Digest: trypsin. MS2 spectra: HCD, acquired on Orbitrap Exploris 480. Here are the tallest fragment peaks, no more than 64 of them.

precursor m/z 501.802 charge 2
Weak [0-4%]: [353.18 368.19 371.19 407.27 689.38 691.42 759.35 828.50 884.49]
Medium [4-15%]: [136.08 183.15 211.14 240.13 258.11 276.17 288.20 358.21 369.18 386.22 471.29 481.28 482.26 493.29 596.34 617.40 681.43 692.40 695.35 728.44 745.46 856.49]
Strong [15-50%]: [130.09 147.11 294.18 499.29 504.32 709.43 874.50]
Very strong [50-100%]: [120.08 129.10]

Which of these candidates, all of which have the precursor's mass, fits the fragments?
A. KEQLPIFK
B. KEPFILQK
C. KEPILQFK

Final answer: A, KEQLPIFK. b and y ions matched to peaks: 11 for A, 5 for B and 6 for C.

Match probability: 99%
Assigned peaks: 147.11 is y1, 294.18 is y2, 407.27 is y3, 504.32 is y4, 617.40 is y5, 745.46 is y6, 874.50 is y7, 499.29 is b4, 596.34 is b5, 709.43 is b6, 856.49 is b7, 129.10 is y1-H2O, 130.09 is y1-NH3, 276.17 is y2-H2O, 728.44 is y6-NH3, 240.13 is b2-H2O, 368.19 is b3-H2O, 369.18 is b3-NH3, 481.28 is b4-H2O, 482.26 is b4-NH3, 691.42 is b6-H2O, 692.40 is b6-NH3, 358.21 is a3, 471.29 is a4, 681.43 is a6, 828.50 is a7, 493.29 is parent-NH3++, 183.15 is int LP-CO, 211.14 is int LP, 258.11 is int EQ, 353.18 is int EQL-H2O, 371.19 is int EQL, 120.08 is immonium F